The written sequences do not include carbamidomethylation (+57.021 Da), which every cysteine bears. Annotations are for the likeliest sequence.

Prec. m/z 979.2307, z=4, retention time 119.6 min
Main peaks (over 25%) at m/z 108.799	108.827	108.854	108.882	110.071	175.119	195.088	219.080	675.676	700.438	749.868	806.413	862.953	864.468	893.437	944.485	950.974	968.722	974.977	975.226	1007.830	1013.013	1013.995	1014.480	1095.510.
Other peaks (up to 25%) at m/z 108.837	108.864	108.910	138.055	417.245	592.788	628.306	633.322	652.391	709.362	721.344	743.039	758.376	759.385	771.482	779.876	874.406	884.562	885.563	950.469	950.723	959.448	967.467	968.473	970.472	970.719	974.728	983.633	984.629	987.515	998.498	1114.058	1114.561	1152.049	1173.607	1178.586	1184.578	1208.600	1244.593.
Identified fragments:
110.071 imm(H)
175.119 y1
592.788 y10++
628.306 y11++
633.322 y5
675.676 y18+++
709.362 y19+++
743.039 y20+++
749.868 y14++
779.876 b14++
806.413 y15++
862.953 y16++
893.437 y7
944.485 y17++
950.469 y34++++
950.723 y34++++ iso1
950.974 y34++++ iso2
959.448 b9
974.728 prec-H2O++++
974.977 prec-NH3++++
975.226 prec-NH3++++ iso1
1007.830 b28+++
1013.013 y18++
1095.510 b19++
1114.058 y20++
1114.561 y20++ iso1
1152.049 b20++
1178.586 y21++
1184.578 y10
1208.600 b21++
1244.593 b11
Likeliest peptide: DATSEAIRDWVTNVETTHYILGSVAGPHPYPMMVR (prob. 90%)
Modifications: none; Intensity explained: 56%; Backbone bonds with an ion: 16 of 34; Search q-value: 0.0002; Order not fixed by the main ion series: A2-D9, W10-V11, T12-V14, G22-V24, G26-H28, P29-Y30, P31-V34

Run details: Sample species: Arabidopsis thaliana. Tissues homogenized, trypsin digested; full proteome fractionated by hydrophilic strong anion exchange (24 fractions), phosphopeptides IMAC-enriched and basic RP fractionated; native SEC (Superose 6, 80 fractions); DDA on Q Exactive HF. The sample: strain: Columbia-0; genotype: wild type. For digestion, trypsin was used. Instrument: Q Exactive HF; fragmentation: HCD.